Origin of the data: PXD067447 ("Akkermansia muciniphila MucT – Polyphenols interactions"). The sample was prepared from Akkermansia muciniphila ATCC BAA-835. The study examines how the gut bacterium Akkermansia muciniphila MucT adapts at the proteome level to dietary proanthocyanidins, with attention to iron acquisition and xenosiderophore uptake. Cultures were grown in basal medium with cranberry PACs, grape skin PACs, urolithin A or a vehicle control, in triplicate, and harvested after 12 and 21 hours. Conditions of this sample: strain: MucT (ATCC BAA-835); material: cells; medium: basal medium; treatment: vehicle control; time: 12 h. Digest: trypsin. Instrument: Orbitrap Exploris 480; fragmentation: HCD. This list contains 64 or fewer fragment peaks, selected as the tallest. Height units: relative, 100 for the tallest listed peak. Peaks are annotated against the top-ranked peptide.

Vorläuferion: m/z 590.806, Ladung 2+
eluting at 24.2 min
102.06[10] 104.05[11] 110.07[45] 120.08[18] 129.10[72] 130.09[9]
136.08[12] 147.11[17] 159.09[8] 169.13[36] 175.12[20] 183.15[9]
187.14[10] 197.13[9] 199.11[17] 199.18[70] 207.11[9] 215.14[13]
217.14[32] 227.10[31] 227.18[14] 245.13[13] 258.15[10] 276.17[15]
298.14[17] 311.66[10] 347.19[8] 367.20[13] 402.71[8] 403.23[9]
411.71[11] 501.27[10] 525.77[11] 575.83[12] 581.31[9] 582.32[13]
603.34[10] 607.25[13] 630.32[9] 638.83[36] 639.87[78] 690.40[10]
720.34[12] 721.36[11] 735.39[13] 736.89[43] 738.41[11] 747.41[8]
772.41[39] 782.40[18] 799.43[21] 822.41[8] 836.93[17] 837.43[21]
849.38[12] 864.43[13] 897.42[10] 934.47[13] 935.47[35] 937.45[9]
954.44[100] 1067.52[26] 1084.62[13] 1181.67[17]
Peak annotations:
y1 147.11
y3 367.20
y8 897.42
y9 954.44
y10 1067.52
b2 227.18
y1-H2O 129.10
y1-NH3 130.09
a2 199.18
immonium Y 136.08
Likeliest peptide: IIGDVNCVGYK
How sure: confident, 99%
Mods: none
Calculated monoisotopic mass: 1179.5958 Da
Intensity explained: 27%
Cleavages seen: 5 of 10
Taxon: Akkermansia muciniphila
Observed mass: 1179.597 Da
Order taken from the database: D4-V8, G9-Y10